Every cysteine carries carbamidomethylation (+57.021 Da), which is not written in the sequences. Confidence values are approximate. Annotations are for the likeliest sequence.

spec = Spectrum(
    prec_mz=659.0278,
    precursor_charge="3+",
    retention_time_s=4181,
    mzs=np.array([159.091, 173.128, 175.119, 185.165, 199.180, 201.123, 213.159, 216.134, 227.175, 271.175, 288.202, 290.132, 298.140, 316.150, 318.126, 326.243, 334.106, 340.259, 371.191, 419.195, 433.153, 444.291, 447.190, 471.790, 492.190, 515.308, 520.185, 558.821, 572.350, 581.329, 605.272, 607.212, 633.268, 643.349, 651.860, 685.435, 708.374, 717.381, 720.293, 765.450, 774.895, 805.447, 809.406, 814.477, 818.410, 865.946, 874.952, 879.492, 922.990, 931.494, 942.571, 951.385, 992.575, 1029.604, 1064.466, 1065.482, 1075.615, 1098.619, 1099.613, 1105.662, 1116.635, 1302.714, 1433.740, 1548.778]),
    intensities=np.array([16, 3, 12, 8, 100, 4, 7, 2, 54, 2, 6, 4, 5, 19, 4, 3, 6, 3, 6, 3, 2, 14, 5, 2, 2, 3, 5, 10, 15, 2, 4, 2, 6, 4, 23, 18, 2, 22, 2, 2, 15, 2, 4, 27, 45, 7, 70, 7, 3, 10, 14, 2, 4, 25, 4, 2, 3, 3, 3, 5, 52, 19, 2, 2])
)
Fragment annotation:
m/z 175.119: y1
m/z 288.202: y2
m/z 444.291: y4
m/z 572.350: y5
m/z 685.435: y6
m/z 814.477: y7
m/z 942.571: y8
m/z 471.790: y8++
m/z 1029.604: y9
m/z 515.308: y9++
m/z 1116.635: y10
m/z 558.821: y10++
m/z 1302.714: y11
m/z 651.860: y11++
m/z 717.381: y12++
m/z 1548.778: y13
m/z 774.895: y13++
m/z 818.410: y14++
m/z 874.952: y15++
m/z 931.494: y16++
m/z 227.175: b2
m/z 340.259: b3
m/z 271.175: y2-NH3
m/z 1098.619: y10-H2O
m/z 1099.613: y10-NH3
m/z 643.349: y11-NH3++
m/z 708.374: y12-H2O++
m/z 809.406: y14-H2O++
m/z 865.946: y15-H2O++
m/z 199.180: a2
m/z 173.128: LS-CO internal
m/z 201.123: LS internal
m/z 216.134: SK internal
m/z 290.132: MW-CO internal
m/z 298.140: LSD-H2O internal
m/z 316.150: LSD internal
m/z 318.126: MW internal
m/z 334.106: SDM internal
m/z 371.191: ELQ internal
m/z 433.153: DMW internal
m/z 447.190: LSDM internal
m/z 492.190: MWSS internal
m/z 520.185: SDMW internal
m/z 159.091: imm W
Hits: {"LLLSDMWSSKELQGVLR": "almost certain"}
Modifications: none
Formula: C88H147N23O26S
Monoisotopic mass: 1974.0608 Da
Error: +0.4 ppm
Explained intensity: 90%
Bond coverage: 15 of 16
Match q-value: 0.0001
Protein's organism: Homo sapiens
Precursor neutral mass: 1974.062 Da
Order not shown by the fragments: G14-V15
Probably mixed in: LVLLNAIYLSAK [z=2] - b2 213.159, b3 326.243, y5 581.329, y7 765.450, y8 879.492, y9 992.575, y10 1105.662

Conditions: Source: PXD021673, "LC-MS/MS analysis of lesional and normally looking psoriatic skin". Material from Homo sapiens was analysed. The peptides come from proteins digested with trypsin. Acquired on Q Exactive with HCD.